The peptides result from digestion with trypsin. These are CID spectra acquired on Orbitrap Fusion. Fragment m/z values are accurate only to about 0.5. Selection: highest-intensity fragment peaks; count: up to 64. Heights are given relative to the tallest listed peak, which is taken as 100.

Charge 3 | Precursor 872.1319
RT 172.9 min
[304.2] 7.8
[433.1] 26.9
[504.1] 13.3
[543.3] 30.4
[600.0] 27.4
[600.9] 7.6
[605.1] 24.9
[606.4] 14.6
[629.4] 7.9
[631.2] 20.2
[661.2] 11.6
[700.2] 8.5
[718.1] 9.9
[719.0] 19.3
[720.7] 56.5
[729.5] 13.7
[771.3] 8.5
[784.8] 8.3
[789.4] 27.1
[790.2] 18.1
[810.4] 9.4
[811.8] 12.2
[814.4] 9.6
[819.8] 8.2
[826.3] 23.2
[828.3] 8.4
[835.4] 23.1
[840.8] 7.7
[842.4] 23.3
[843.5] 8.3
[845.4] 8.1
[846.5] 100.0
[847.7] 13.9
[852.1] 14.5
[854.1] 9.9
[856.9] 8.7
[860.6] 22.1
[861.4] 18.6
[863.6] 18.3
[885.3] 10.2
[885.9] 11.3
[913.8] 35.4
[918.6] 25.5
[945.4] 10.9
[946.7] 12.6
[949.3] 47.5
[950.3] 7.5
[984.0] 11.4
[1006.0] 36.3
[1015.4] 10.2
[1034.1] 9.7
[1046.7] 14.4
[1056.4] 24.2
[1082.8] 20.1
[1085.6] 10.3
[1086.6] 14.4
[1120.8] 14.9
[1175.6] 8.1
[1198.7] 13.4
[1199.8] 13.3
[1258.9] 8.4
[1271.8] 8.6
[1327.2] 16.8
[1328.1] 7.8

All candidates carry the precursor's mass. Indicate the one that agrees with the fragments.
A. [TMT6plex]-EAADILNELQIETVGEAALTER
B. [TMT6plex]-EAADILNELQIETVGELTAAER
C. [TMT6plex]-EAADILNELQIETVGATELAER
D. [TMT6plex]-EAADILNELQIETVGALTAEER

Candidate D. Ion matches (b and y): 10 for A, 10 for B, 11 for C and 14 for D.

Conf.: 0.99
Assigned peaks:
y2+: 304.2
y3+: 433.1
y4+: 504.1
b8++: 543.3
y5+: 605.1
b11++: 720.7
b5+: 729.5
b12++: 784.8
y7+: 789.4
y8-H2O+: 828.3
b13++: 835.4
b6+: 842.4
b6+ 13C: 843.5
y8+: 846.5
y8+ 13C: 847.7
b14++: 885.3
b15++: 913.8
y9+: 945.4
b16++: 949.3
b17++: 1006.0
b18++: 1056.4
b8+: 1085.6
y11+: 1175.6
b9+: 1198.7